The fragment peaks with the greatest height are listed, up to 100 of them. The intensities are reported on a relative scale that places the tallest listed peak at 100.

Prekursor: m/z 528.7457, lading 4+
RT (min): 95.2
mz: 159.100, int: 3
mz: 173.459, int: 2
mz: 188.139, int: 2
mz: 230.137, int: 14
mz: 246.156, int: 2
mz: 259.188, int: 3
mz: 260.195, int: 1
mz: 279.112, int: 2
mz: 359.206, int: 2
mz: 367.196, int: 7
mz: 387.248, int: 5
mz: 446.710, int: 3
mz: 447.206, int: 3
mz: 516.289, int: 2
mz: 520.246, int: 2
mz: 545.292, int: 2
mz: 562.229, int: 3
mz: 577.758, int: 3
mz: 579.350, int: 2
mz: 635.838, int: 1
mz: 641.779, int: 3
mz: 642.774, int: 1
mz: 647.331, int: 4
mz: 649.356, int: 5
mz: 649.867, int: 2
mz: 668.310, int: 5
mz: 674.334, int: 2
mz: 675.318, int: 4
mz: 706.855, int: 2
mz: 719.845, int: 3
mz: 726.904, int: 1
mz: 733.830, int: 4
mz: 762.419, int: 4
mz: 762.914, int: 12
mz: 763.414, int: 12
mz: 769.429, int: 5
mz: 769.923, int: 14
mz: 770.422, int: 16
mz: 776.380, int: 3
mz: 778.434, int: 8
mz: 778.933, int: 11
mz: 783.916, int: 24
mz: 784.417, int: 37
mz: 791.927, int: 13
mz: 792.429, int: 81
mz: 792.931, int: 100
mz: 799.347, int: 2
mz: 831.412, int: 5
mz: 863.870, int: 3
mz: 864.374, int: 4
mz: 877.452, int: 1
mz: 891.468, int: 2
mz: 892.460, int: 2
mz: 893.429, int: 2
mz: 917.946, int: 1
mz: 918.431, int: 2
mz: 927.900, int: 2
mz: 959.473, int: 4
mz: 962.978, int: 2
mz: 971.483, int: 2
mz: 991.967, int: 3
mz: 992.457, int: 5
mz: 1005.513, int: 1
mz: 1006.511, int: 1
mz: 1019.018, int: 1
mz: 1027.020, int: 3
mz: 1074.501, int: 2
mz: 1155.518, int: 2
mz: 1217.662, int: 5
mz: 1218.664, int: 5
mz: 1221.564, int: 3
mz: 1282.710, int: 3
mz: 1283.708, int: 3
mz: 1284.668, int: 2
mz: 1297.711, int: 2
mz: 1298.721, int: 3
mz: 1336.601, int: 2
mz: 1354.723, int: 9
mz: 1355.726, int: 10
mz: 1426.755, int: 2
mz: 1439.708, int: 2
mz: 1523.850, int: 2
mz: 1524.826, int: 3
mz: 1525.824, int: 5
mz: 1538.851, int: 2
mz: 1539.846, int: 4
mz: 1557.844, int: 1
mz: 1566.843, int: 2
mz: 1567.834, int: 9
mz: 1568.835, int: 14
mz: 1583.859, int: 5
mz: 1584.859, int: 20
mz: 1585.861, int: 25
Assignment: NM(+15.99)APDLRQDFNMMEQKK [high]
Mods: oxidation on M2
Calculated monoisotopic mass: 2110.9598 Da
Precursor mass error: -2.9 ppm
Explained intensity: 13%
Cleavages seen: 13 of 16
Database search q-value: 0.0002
Observed mass: 2110.954 Da
Labelled peaks:
ion	m/z
c11^2	668.31
z3	387.25
c7	831.41
z5	647.33
c14^2 13C	864.37
c8	959.47
c12^2	733.83
c6	675.32
z9^2	577.76
z10^2	641.78
z11^2	719.85
c14^2	863.87
c5	562.23
c4	447.21
z2	259.19
z12^2	776.38
c10	1221.56
z7^2	446.71
c2	279.11
c9	1074.50
z4	516.29
z8^2	520.25
c13^2	799.35
z9+H	1155.52
c15^2	927.90
z2+H	260.20
z15^2	917.95

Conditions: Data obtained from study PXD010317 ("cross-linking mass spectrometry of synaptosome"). The sample was taken from Mus musculus. Sample details: run type: fraction series; strain: C57BL/6; material: hippocampus; extract: synaptosome fraction; treatment: DSSO cross-linking; fraction: SCX fraction 18. The digestion used trypsin. MS2 spectra: ETD, acquired on LTQ Orbitrap Elite.